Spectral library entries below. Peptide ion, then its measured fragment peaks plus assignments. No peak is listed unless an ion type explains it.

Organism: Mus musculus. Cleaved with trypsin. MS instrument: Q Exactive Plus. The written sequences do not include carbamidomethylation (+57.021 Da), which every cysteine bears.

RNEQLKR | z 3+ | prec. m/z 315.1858
(84.045,83) (imm. E-18)
(84.082,59) (imm. K-17)
(86.097,100) (imm. L/I)
(101.071,15) (imm. Q)
(102.055,50) (imm. E)
(112.088,10) (imm. R-17)
(175.119,69) (y1)
(271.150,37) (b2)
(303.214,64) (y2)
(400.194,49) (b3)
(416.298,45) (y3)
(528.250,27) (b4)
Confidence: very strong, 98%

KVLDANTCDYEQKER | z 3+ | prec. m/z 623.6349
(136.075,100) (imm. Y)
(175.118,56) (y1)
(304.161,30) (y2)
(432.254,32) (y3)
(560.309,98) (y4)
(756.306,39) (y12-17^2)
(852.415,42) (y6)
(967.444,46) (y7)
(1127.474,51) (y8)
Confidence: strong, 90%